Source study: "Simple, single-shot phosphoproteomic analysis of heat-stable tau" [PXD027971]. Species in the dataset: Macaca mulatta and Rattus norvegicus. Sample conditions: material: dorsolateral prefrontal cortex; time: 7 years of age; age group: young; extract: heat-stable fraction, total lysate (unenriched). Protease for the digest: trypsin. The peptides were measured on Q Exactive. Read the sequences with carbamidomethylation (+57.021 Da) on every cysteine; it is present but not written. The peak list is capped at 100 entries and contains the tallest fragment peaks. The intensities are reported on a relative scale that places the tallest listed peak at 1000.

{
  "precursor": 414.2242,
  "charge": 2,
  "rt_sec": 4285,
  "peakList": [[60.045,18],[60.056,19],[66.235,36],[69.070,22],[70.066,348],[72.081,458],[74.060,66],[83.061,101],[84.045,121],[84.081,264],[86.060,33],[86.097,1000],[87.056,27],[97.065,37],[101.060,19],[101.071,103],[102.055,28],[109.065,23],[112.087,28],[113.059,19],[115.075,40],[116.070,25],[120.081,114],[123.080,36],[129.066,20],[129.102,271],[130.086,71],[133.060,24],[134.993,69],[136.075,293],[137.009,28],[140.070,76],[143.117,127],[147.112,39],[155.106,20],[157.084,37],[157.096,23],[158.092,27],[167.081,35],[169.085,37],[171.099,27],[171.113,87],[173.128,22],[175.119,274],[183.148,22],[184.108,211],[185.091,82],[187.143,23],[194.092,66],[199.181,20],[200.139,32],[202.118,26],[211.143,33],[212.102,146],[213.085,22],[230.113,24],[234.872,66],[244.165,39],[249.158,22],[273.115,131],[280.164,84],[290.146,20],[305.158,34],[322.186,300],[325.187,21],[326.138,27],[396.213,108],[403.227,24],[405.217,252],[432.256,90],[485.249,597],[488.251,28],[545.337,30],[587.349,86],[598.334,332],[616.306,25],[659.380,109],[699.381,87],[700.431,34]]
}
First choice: GATYIFR, 0.60 or GATIYFR, 0.15
These differ by one swap of neighbours.
Peaks accounted for (best match): 175.12 -> y(1), 322.19 -> y(2), 598.33 -> y(4), 699.38 -> y(5), 129.07 -> b(2), 230.11 -> b(3), 158.09 -> y(1)-NH3, 305.16 -> y(2)-NH3, 212.10 -> b(3)-H2O, 488.25 -> b(5)-H2O, 101.07 -> a(2), 202.12 -> a(3), 405.22 -> p-H2O^2, 74.06 -> immonium T, 86.10 -> immonium L/I, 112.09 -> immonium R-NH3, 120.08 -> immonium F, 136.08 -> immonium Y